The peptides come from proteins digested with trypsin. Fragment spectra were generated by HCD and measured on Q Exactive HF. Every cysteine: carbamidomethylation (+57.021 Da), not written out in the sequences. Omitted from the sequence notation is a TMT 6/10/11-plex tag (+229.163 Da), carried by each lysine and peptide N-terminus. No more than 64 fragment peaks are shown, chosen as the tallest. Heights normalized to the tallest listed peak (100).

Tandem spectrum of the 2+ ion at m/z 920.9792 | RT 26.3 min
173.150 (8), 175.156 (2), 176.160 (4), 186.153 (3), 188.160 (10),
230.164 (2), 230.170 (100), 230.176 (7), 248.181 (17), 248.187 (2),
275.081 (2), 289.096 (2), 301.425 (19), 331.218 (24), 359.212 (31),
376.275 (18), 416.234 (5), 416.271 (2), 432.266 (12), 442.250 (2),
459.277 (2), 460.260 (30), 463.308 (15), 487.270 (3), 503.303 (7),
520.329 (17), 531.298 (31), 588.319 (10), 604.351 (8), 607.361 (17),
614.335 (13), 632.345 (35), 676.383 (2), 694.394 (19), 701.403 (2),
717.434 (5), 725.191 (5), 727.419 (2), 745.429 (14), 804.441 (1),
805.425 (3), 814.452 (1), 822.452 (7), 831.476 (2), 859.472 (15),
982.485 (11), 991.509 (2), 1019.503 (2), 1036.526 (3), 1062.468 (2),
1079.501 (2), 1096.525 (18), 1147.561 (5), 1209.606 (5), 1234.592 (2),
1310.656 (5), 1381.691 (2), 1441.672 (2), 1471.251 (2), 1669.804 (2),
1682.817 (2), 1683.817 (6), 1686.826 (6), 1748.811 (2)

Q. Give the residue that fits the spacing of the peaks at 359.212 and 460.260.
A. Taking the difference yields 101.048, in agreement with threonine (T), residue mass 101.048.

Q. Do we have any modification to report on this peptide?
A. No reportable modification.

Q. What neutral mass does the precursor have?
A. Multiplying (m/z − 1.00728) by 2 gives a neutral mass of 1839.944 Da.

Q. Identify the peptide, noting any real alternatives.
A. ETATLNCQSSGSK (prob. 0.99)

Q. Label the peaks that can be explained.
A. 230.170 tag ion | 632.345 b4 | 531.298 b3 | 359.212 b1 | 460.260 b2 | 331.218 a1 | 694.394 y5 | 1096.525 y8 | 376.275 y1 | 520.329 y3 | 607.361 y4 | 859.472 b6 | 463.308 y2 | 745.429 b5 | 614.335 b4-H2O | 432.266 a2 | 982.485 y7 | 604.351 a4 | 503.303 a3 | 822.452 y6 | 717.434 a5 | 1209.606 y9 | 1310.656 y10 | 1147.561 b8 | 805.425 y6-NH3 | 676.383 y5-H2O | 442.250 b2-H2O | 1234.592 b9 | 1019.503 b7 | 289.096 internal CQ | 1381.691 y11 | 991.509 a7 | 727.419 b5-H2O | 831.476 a6 | 275.081 internal NC | 1079.501 y8-NH3 | 804.441 y6-H2O

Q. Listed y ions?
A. y1, y2, y3, y4, y5, y6, y7, y8, y9, y10 and y11.

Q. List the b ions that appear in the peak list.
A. b1, b2, b3, b4, b5, b6, b7, b8 and b9.

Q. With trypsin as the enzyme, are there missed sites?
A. Missed sites: 0.

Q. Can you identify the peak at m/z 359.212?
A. You are looking at b1 at m/z 359.212, which corresponds to the first residue (E), charge 1+.